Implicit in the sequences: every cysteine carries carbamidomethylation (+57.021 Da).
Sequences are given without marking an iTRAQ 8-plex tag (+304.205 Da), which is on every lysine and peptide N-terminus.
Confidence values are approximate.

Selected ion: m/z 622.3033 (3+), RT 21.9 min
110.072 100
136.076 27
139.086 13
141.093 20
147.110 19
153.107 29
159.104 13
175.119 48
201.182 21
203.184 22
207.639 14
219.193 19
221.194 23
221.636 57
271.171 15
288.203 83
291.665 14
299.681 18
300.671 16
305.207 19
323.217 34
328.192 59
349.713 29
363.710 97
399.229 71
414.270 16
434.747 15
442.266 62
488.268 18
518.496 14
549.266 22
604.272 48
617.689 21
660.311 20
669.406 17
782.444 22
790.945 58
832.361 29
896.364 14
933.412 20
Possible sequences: {"HVGGAAATGDGDVM[+15.9949]MR": "tentative, 60%", "HVGGAAATGDGDVMM[+15.9949]R": "tentative, 40%"}
The fragments leave the site open.
Labelled peaks (first sequence):
110.072,imm. H
363.710,b5++
399.229,b6++
442.266,b1
328.192,b4++
221.636,b1++
175.119,y1
660.311,y6-CH4SO
305.207,tag ion
299.681,b3++
414.270,a1
434.747,b7++
271.171,b2++

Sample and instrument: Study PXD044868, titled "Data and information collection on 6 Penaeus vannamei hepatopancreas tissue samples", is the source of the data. The sample is from Penaeus vannamei. Sample details: material: hepatopancreas; treatment: white spot syndrome virus infection; time: 12 h post infection. Proteolytic enzyme: trypsin. Mass spectrometer used: Q Exactive HF.